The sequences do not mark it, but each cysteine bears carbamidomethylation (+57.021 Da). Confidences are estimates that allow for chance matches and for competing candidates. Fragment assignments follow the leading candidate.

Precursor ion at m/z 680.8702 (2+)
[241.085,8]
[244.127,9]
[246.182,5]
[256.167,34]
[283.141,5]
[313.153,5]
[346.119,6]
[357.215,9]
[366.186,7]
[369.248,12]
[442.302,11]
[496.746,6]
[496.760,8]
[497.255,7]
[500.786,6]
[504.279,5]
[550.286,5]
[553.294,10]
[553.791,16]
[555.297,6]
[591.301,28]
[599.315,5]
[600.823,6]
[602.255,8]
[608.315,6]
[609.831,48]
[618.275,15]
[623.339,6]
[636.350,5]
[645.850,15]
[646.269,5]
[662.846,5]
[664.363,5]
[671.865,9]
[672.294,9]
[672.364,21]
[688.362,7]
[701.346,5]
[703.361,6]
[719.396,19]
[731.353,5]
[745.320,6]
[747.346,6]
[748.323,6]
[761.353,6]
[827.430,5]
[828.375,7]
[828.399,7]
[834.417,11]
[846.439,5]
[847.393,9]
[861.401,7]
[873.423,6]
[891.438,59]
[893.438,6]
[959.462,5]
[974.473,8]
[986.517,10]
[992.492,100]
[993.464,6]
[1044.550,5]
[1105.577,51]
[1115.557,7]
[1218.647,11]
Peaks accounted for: 246.182 [y2]; 591.301 [y5]; 719.396 [y6]; 834.417 [y7]; 891.438 [y8]; 992.492 [y9]; 496.746 [y9++]; 1105.577 [y10]; 553.294 [y10++]; 1218.647 [y11]; 609.831 [y11++]; 256.167 [b3]; 369.248 [b4]; 986.517 [b10]; 1115.557 [b11]; 357.215 [y3-H2O]; 873.423 [y8-H2O]; 974.473 [y9-H2O]; 600.823 [y11-H2O++]; 636.350 [y12-H2O++]; 599.315 [b12-NH3++]; 671.865 [prec-H2O++]; 672.364 [prec-NH3++]; 244.127 [int DK]
Plausible peptides:
  AAILTGDKSEEVK (confidence 0.99)
Monoisotopic mass: 1359.7246 Da | Intensity explained: 64% | Observed mass: 1359.726 Da | Peptide ends: one end was not made by the enzyme | Residues the ladder does not order: S9-E10, V12-K13

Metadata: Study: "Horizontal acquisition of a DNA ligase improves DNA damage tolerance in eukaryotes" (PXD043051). Sample: Adineta vaga. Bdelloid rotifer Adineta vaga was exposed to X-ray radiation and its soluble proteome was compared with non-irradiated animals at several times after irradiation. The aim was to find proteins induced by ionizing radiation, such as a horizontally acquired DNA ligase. Protein digestion was performed with trypsin. The mass spectrometer used for acquisition was timsTOF Pro.